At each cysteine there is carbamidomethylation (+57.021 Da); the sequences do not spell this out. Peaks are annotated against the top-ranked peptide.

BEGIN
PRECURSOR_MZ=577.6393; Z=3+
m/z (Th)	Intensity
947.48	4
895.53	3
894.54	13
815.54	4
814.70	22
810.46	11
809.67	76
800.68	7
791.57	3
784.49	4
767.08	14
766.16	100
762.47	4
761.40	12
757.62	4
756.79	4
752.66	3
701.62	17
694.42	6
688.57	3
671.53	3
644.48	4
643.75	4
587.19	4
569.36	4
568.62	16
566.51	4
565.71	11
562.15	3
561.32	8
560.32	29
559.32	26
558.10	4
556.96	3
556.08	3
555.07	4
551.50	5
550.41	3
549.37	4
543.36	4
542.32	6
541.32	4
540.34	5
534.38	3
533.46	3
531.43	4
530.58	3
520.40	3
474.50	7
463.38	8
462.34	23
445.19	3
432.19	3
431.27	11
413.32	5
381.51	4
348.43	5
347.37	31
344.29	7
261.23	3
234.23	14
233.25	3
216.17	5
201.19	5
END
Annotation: 201.19 b(2) | 445.19 b(4) | 701.62 y(11)++ | 761.40 y(6) | 762.47 y(6) M+1 | 766.16 y(12)++ | 784.49 b(7) | 809.67 y(13)++ | 947.48 y(7)
Putative peptide: LSEDIIIWPEEMKK - 0.99
Modified residues: none
Monoisotopic mass: 1729.8961 Da
Mass error: +0.0 ppm
Share of listed intensity explained: 36%
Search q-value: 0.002
Precursor neutral mass: 1729.896 Da
Residues whose order the peaks leave open: P9-K14

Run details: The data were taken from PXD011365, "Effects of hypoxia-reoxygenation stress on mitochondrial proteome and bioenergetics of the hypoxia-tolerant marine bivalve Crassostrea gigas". Organism(s): Magallana gigas. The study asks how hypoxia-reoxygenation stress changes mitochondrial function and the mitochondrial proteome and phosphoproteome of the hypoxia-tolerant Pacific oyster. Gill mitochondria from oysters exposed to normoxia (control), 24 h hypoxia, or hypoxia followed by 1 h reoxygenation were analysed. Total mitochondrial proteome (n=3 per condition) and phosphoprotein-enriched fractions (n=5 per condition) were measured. The digestion used trypsin. Fragment m/z values are accurate only to about 0.5.